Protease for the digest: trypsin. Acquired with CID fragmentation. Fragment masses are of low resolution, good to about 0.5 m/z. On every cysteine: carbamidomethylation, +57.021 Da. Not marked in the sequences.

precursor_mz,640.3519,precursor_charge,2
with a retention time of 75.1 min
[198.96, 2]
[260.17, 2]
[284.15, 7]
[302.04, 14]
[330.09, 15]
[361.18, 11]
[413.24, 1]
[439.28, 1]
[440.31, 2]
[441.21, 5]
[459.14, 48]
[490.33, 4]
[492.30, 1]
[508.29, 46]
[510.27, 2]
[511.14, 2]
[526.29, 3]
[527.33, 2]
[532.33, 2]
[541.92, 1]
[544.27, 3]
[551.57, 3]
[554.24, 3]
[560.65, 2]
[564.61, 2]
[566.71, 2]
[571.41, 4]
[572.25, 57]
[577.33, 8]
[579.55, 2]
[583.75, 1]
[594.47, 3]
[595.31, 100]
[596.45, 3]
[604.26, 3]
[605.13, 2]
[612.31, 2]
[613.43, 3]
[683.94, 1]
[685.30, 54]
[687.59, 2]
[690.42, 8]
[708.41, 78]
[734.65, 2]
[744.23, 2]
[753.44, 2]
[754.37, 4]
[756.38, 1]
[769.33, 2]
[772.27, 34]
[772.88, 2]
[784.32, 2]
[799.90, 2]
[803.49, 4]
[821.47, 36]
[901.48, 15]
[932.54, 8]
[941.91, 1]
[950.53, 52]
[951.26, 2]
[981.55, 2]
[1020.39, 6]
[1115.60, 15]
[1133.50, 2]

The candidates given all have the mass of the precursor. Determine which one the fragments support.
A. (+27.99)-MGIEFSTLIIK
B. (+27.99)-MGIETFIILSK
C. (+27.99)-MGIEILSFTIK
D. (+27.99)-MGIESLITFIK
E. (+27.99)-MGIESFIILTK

C; (+27.99)-MGIEILSFTIK. Matched b and y fragment ions: 9 for A, 8 for B, 16 for C, 12 for D and 9 for E.

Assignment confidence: 90%
Interpreted peaks: [(260.17, "y2"), (302.04, "a3"), (330.09, "b3"), (361.18, "y3"), (441.21, "b4-H2O"), (459.14, "b4"), (490.33, "y4-H2O"), (508.29, "y4"), (544.27, "a5"), (554.24, "b5-H2O"), (572.25, "b5"), (577.33, "y5-H2O"), (595.31, "y5"), (596.45, "y5 isotope"), (685.30, "b6"), (690.42, "y6-H2O"), (708.41, "y6"), (754.37, "b7-H2O"), (772.27, "b7"), (803.49, "y7-H2O"), (821.47, "y7"), (901.48, "b8-H2O"), (932.54, "y8-H2O"), (950.53, "y8"), (1020.39, "b9"), (1115.60, "b10-H2O"), (1133.50, "b10")]